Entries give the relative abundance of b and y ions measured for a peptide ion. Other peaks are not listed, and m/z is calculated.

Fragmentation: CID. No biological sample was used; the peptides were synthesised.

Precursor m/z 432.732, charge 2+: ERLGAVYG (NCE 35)
239.103[71] = y2
286.151[3] = b2
313.685[2] = b6(2+)
338.171[5] = y3
368.211[2] = y7(2+)
395.216[100] = b7(2+)
399.235[1] = b3
409.208[2] = y4
527.294[6] = b5
579.314[3] = y6
626.362[78] = b6

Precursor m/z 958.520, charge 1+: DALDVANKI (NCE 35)
300.155[15] = b3
374.240[34] = y3
415.182[53] = b4
445.277[69] = y4
514.251[76] = b5
544.345[89] = y5
585.288[95] = b6
659.372[40] = y6
699.331[67] = b7
772.456[28] = y7
827.426[61] = b8
843.493[100] = y8

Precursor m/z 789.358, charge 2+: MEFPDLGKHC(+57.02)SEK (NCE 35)
261.090[10] = b2
363.187[4] = y3
408.159[13] = b3
459.723[2] = b8(2+)
479.742[5] = y8(2+)
505.212[3] = b4
523.218[12] = y4
528.253[11] = b9(2+)
537.256[5] = y9(2+)
585.782[59] = y10(2+)
608.268[4] = b10(2+)
620.238[8] = b5
651.784[5] = b11(2+)
659.316[100] = y11(2+)
660.277[45] = y5
716.305[16] = b12(2+)
723.838[3] = y12(2+)
733.323[10] = b6
845.393[22] = y7
918.439[5] = b8
958.477[27] = y8
1055.498[1] = b9
1073.504[6] = y9
1170.557[35] = y10
1215.529[4] = b10
1302.561[2] = b11
1317.626[4] = y11
1431.603[2] = b12

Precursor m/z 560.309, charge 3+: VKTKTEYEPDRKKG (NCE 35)
204.134[1] = y2
228.171[7] = b2
244.669[4] = y4(2+)
329.218[1] = b3
350.709[23] = y6(2+)
415.230[1] = y7(2+)
457.313[2] = b4
488.330[14] = y4
490.258[3] = b8(2+)
496.762[22] = y8(2+)
538.785[18] = b9(2+)
596.298[1] = b10(2+)
603.357[4] = y5
611.807[10] = y10(2+)
675.854[26] = y11(2+)
687.404[5] = b6
700.410[23] = y6
726.378[100] = y12(2+)
738.396[13] = b12(2+)
790.426[4] = y13(2+)
850.467[2] = b7
979.509[5] = b8
992.516[2] = y8
1191.589[1] = b10

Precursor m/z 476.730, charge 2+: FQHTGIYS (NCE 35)
257.624[4] = b4(2+)
269.113[64] = y2
276.134[7] = b2
342.677[11] = b6(2+)
403.196[9] = y7(2+)
413.193[16] = b3
424.208[91] = b7(2+)
439.219[2] = y4
514.241[4] = b4
540.266[9] = y5
571.262[4] = b5
677.325[9] = y6
684.346[100] = b6
847.410[44] = b7

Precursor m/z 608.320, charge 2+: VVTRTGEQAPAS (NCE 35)
274.140[32] = y3
345.177[9] = y4
456.293[5] = b4
471.754[8] = b9(2+)
473.235[3] = y5
509.252[6] = y10(2+)
520.280[15] = b10(2+)
555.799[67] = b11(2+)
557.341[2] = b5
558.786[2] = y11(2+)
614.362[1] = b6
743.405[5] = b7
760.347[3] = y8
871.463[17] = b8
942.500[100] = b9
1017.496[6] = y10

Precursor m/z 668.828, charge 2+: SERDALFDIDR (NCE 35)
217.082[1] = b2
290.146[2] = y2
373.183[7] = b3
403.230[69] = y3
488.210[18] = b4
518.257[6] = y4
559.247[4] = b5
560.791[35] = y9(2+)
625.312[2] = y10(2+)
672.331[2] = b6
778.409[8] = y6
819.400[7] = b7
849.446[23] = y7
934.427[100] = b8
964.473[13] = y8
1047.510[5] = b9
1162.537[43] = b10